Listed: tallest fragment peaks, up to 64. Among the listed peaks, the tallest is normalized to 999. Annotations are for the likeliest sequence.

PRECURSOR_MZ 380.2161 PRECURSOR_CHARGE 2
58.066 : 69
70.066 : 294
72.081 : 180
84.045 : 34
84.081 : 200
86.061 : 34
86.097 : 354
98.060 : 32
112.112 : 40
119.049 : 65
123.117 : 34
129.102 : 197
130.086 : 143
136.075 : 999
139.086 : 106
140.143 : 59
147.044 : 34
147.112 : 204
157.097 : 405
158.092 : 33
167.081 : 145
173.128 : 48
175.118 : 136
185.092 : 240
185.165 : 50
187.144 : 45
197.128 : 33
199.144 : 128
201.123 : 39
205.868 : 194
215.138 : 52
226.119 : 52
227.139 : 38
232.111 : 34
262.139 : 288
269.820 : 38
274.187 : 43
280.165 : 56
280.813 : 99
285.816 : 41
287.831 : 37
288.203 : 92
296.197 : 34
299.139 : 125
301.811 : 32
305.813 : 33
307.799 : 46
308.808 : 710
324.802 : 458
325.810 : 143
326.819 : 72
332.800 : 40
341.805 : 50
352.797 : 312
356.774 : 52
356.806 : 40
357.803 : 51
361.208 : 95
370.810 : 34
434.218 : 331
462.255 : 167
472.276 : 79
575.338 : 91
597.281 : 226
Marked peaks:
70.066: a_1
72.081: Imm-V
84.081: Imm-K-NH3
86.097: Imm-L/I
98.060: b_1
129.102: y_1-H2O
130.086: y_1-NH3
147.112: y_1
157.097: a_2
167.081: b_2-H2O
185.092: b_2
262.139: y_2
280.165: b_3-H2O
361.208: y_3
462.255: y_4
575.338: y_5
Ranked matches:
* [Delta:H(2)C(2)]-ASLTVDK: probable
Share of listed intensity explained: 36% | Bond coverage: 6 of 6

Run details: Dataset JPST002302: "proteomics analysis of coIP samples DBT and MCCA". Sample organism: Mus musculus. Sample conditions: treatment: IgG control pull-down. The protein sample was treated with trypsin for digestion. Instrument: Q Exactive (fragmentation by HCD).